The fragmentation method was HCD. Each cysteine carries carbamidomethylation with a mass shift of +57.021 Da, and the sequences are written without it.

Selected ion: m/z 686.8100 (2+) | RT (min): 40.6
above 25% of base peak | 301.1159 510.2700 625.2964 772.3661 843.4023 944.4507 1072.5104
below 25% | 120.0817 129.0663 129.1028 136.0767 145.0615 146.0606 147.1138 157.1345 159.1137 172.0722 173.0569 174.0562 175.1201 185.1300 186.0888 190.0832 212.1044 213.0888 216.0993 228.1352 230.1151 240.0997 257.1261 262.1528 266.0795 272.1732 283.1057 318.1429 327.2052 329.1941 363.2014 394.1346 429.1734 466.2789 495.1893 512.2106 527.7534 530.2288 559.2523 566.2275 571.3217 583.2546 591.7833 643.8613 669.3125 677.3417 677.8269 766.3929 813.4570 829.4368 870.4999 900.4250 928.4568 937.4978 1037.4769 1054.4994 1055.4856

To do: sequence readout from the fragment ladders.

The precursor, m/z 686.8100 with charge state 2+, has neutral mass 1371.605 Da.

y ions read from the C-terminal end; the starting point is water plus a proton (19.018):
y1 175.1201: +156.1023 = R
y2 262.1528: +87.0327 = S
y3 363.2014: +101.0486 = T
y4 510.2700: +147.0686 = F
y5 625.2964: +115.0264 = D
y6 772.3661: +147.0697 = F
y7 843.4023: +71.0362 = A
y8 944.4507: +101.0484 = T
y9 1072.5104: +128.0597 = Q
Beyond the last y ion, up to the whole peptide (MH+): 300.10 = perhaps H + Y, or N + W (order unknown)

b series (read from the N-terminus; start 1.007, a proton):
b2 173.0569: +172.0496 = perhaps D + G (order unknown)
b3 301.1159: +128.0590 = Q
b4 429.1734: +128.0575 = Q
b5 530.2288: +101.0554 = T

So far the sequence reads [172.0496 Da]QQTAFDFTSR, with masses in place of the unread parts.

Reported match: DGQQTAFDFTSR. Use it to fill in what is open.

172.0496: DG, 172.048 by calculation
Whole peptide: calculated 1371.606 Da, measured 1371.605.

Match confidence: 90%
Assignments:
* 120.0817 = immonium F
* 145.0615 = a2
* 173.0569 = b2
* 175.1201 = y1
* 186.0888 = int GQ
* 212.1044 = int QT-18
* 230.1151 = int QT
* 257.1261 = int QQ
* 262.1528 = y2
* 283.1057 = b3-18
* 301.1159 = b3
* 363.2014 = y3
* 429.1734 = b4
* 510.2700 = y4
* 512.2106 = b5-18
* 527.7534 = y9-18^2+
* 530.2288 = b5
* 583.2546 = b6-18
* 591.7833 = y10-18^2+
* 625.2964 = y5
* 772.3661 = y6
* 843.4023 = y7
* 944.4507 = y8
* 1054.4994 = y9-18
* 1055.4856 = y9-17
* 1072.5104 = y9